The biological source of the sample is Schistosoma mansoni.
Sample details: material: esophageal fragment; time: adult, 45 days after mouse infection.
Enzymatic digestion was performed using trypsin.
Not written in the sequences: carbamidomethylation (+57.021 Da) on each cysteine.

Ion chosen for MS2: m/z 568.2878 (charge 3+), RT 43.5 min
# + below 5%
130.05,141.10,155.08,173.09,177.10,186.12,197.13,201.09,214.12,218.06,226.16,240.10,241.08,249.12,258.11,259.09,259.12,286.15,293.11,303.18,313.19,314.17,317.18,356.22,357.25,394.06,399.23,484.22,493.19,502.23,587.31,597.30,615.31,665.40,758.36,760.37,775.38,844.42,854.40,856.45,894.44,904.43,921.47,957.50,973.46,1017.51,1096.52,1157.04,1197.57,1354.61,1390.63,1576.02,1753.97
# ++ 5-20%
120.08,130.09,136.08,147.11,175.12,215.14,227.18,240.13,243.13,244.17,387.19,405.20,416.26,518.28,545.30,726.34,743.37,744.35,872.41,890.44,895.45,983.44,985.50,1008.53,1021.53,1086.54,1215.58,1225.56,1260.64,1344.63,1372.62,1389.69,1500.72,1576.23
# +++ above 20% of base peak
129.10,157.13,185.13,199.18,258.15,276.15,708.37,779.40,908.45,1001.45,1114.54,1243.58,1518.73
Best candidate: ALEESRIEQELEEK
Match confidence: firm, 99%
Formula: C71H119N19O29
Intensity explained: 33%
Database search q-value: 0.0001
From protein: ANK_REP_REGION domain-containing protein (A0A3Q0KJ74)
Protein's organism: Schistosoma mansoni
Stretches of unproven order: A1-L2, Q9-E10
Matched peaks:
a2 157.13
y1-18 129.10
b2 185.13
y2-18 258.15
y12 1518.73
y2 276.15
y1 147.11
y1-17 130.09
y3-18 387.19
y11 1389.69
y10 1260.64
y3 405.20
y4 518.28
y12-18 1500.72
internal EESR 502.23
b3 314.17
y7 904.43
y8 1017.51
y6 775.38
y6-17 758.36
internal RIE 399.23
y9^2 587.31
Likely co-fragmented peptide: LLEAYEIQR (2+, m/z 567.81): y1 175.12, b2 227.18, y2 303.18, b3 356.22, y3 416.26, y4 545.30, y5 708.37, y6 779.40, y7 908.45, y8 1021.53